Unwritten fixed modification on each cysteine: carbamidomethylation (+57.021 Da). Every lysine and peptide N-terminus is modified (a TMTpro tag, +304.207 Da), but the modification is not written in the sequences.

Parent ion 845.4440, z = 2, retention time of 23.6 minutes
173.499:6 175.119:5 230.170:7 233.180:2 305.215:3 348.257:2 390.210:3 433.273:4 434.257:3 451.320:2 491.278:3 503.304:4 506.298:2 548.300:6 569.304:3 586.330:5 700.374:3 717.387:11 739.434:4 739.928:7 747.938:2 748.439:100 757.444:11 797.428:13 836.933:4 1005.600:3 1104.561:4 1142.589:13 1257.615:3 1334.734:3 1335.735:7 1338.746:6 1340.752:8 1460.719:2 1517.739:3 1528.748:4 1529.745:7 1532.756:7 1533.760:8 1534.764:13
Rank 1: QDSLNQNPVSQR
Chance of being right: 0.99
Share of listed intensity explained: 18%
Organism: Rattus norvegicus
Observed mass: 1688.873 Da
Order not shown by the fragments: S3-Q6, P8-V9, S10-Q11
Labelled peaks: 175.119 -> y1, 305.215 -> tag ion, 390.210 -> y3, 433.273 -> b1, 548.300 -> b2, 569.304 -> y5-NH3, 586.330 -> y5, 700.374 -> y6, 836.933 -> precursor-NH3^2, 1104.561 -> b7, 1142.589 -> y10, 1257.615 -> y11

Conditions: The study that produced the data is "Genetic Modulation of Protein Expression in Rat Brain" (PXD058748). Species: Rattus norvegicus. Recorded for this sample: material: whole brain. enzyme=trypsin. Fragmentation was carried out by HCD, with Orbitrap Fusion as the instrument.